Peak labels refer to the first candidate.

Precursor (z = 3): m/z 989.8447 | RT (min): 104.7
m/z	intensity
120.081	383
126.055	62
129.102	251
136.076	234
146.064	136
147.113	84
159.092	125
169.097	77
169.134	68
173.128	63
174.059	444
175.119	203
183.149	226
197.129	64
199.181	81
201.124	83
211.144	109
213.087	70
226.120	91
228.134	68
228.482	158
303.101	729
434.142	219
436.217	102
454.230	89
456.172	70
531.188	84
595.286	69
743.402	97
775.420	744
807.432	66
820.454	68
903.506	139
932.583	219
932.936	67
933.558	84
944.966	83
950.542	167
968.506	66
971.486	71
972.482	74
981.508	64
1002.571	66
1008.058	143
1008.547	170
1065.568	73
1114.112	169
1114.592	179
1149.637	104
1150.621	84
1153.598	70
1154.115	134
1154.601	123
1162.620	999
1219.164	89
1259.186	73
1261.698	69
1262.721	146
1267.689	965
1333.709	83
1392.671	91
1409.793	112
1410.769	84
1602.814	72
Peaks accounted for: imm. F = 120.081 | a1 = 146.064 | b1 = 174.059 | y1 = 175.119 | int. PL-CO = 183.149 | int. PL = 211.144 | b2 = 303.101 | b3 = 434.142 | b4 = 531.188 | y16^2+ = 950.542 | y17^2+ = 1008.058 | y18^2+ = 1065.568 | y20-NH3^2+ = 1154.115 | y20^2+ = 1162.620 | y21^2+ = 1219.164 | y22-NH3^2+ = 1259.186 | y22^2+ = 1267.689
Ranked matches:
- [Acetyl]-MEMPLPPDDQELRNVIDKLAQFVAR (0.90)
PTMs: acetylation on the N-terminus; Chemical formula: C130H211N35O40S2; Monoisotopic mass: 2966.4994 Da; Precursor mass error: +4.3 ppm; Backbone bonds with an ion: 9 of 24; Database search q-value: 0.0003; Protein match: Calcium homeostasis endoplasmic reticulum protein (CHERP, Q8IWX8); Species: Homo sapiens; Neutral mass: 2966.512 Da; Order taken from the database: Q10-A24
Looks chimeric with: PDENIFLFVPNLIGYAR, charge 2, m/z 989.53; its peaks: b2 = 213.087 | b4 = 456.172 | y8 = 903.506 | y9 = 1002.571 | y10 = 1149.637 | y11 = 1262.721 | y12 = 1409.793

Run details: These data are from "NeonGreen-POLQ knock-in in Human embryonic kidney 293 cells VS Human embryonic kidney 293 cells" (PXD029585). Biological source: Homo sapiens. The sample: strain: HEK-293T; material: nuclear extract; extract: mNeonGreen-Trap immunoprecipitation. Proteins were cut into peptides with trypsin. Note that the data were acquired on Orbitrap Exploris 480 with HCD fragmentation.